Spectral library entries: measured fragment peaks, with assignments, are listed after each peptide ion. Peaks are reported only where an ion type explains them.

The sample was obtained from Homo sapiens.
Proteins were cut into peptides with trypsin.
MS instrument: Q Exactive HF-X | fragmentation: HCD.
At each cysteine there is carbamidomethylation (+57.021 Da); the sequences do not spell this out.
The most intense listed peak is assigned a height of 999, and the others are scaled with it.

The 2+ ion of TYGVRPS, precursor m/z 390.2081
<pre>
112.088[82] immonium R-NH3
136.076[220] immonium Y
203.104[54] y2
237.124[999] a2
265.118[45] b2
313.199[151] internal-GVR
322.143[25] b3
359.202[36] y3
458.272[50] y4
515.295[905] y5
678.365[127] y6
</pre>
Probability: 0.95

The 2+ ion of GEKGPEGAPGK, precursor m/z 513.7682
<pre>
129.103[999] y1-H2O
130.087[54] y1-NH3
147.114[121] y1
155.082[37] internal-GP
159.077[110] a2
186.125[51] y2-H2O
187.072[100] b2
204.135[125] y2
226.118[26] b5-H2O^2
283.178[87] y3-H2O
297.159[46] b3-H2O
301.188[809] y3
315.168[33] b3
354.177[78] b4-H2O
355.163[58] b4-NH3
372.190[99] b4
420.732[304] y9^2
429.248[132] y5
504.764[31] p-H2O^2
505.251[49] p-NH3^2
540.282[145] y6-H2O
598.276[29] b6
655.345[171] y7
694.356[40] y8-H2O
708.333[40] b8-H2O
712.364[444] y8
726.346[100] b8
840.456[89] y9
</pre>
Probability: 0.99